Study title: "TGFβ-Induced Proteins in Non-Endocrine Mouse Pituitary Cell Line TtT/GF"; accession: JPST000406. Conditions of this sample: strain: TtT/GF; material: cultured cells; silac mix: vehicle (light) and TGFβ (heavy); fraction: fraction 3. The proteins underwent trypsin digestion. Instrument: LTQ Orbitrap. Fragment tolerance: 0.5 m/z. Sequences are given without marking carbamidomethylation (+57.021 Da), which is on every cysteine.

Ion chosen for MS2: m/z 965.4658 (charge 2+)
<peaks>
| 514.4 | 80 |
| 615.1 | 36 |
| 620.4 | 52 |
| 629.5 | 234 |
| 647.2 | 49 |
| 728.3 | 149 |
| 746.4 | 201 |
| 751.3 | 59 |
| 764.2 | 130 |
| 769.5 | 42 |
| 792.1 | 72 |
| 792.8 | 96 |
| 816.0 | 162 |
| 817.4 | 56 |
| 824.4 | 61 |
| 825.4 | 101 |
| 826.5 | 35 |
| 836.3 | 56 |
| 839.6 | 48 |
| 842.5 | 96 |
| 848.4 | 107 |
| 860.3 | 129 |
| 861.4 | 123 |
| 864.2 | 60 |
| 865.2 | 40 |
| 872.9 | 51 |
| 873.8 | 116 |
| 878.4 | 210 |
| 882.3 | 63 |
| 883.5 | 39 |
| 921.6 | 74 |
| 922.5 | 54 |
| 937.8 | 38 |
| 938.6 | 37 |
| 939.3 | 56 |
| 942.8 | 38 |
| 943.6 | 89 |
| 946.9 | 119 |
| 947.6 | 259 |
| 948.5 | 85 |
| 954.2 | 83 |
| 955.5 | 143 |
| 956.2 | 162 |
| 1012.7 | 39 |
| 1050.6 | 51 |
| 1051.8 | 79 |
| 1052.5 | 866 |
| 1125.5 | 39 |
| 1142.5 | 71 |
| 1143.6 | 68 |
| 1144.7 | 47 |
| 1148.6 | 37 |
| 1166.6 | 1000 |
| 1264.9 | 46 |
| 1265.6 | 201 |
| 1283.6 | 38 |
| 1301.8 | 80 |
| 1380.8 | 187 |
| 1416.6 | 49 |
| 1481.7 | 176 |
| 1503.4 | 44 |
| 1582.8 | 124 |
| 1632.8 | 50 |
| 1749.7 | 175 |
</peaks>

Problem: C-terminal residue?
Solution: Arginine (R)

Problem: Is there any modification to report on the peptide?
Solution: Yes, modified as follows: a heavy SILAC label on R16.

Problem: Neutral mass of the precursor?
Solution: 1928.917 Da, the result of (m/z minus 1.00728) times 2.

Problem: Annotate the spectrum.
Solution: y4 (514.4) | y5 (629.5) | y7 (955.5) | y8 (1052.5) | y9 (1166.6) | y10 (1265.6) | y11 (1380.8) | y12 (1481.7) | y13 (1582.8) | y13^2 (792.1) | y14^2 (848.4) | b8 (878.4) | b12 (1416.6) | y9-18 (1148.6) | b6-18 (647.2) | b7-18 (746.4) | b8-18 (860.3) | b11-18 (1283.6) | b14-18 (1632.8) | precursor-18^2 (956.2)

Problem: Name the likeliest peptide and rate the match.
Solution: SFITTDVNPYYDSFVR(+6) (prob. 0.99)

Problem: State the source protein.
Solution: Leucine--tRNA ligase, cytoplasmic (Lars1, Q8BMJ2), residues 206 to 221.

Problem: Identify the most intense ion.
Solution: Assignment for m/z 1166.6: y9, i.e. the last 9 residues (NPYYDSFVR), charge 1+.

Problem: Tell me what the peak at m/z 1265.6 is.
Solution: m/z 1265.6 is due to y10, that is, the last 10 residues (VNPYYDSFVR), charge 1+.

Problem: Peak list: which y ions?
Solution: y4, y5, y7, y8, y9, y10, y11, y12, y13 and y14.